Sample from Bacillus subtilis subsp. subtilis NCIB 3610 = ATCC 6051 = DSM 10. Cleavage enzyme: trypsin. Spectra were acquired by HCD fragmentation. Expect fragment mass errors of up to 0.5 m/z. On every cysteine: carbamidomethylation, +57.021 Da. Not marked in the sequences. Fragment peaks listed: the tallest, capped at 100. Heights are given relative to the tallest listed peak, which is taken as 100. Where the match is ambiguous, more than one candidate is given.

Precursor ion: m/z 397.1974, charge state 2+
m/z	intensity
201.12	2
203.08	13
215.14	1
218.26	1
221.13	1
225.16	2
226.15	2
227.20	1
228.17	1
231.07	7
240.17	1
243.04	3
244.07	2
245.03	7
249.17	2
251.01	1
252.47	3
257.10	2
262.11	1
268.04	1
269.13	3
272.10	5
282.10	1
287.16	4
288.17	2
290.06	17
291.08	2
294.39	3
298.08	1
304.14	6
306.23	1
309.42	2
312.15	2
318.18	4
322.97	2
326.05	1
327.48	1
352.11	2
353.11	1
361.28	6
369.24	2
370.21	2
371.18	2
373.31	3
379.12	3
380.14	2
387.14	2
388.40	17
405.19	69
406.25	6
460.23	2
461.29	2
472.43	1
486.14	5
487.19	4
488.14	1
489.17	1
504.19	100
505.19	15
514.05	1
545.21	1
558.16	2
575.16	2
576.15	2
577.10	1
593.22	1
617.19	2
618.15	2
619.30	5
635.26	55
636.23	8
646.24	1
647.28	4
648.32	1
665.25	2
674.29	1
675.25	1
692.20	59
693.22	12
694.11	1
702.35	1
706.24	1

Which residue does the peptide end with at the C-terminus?
Arginine (R).

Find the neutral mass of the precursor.
792.380 Da. Working: subtract the proton mass 1.00728 from the m/z, then multiply by 2.

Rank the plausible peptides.
1. TGMVTER: high, 99%

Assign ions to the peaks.
- b3-H2O, 272.10
- y2-NH3, 287.16
- b3, 290.06
- y2, 304.14
- y5²⁺, 318.18
- y3-H2O, 387.14
- precursor-H2O²⁺, 388.40
- y3, 405.19
- y3 M+1, 406.25
- y4-H2O, 486.14
- y4, 504.19
- y4 M+1, 505.19
- y5-NH3, 618.15
- b6, 619.30
- y5, 635.26
- y5 M+1, 636.23
- y6, 692.20
- y6 M+1, 693.22

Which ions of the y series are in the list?
y2, y3, y4, y5 and y6.

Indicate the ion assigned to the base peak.
m/z: 504.19 | Ion: y4 | Description: the last 4 residues (VTER), charge 1+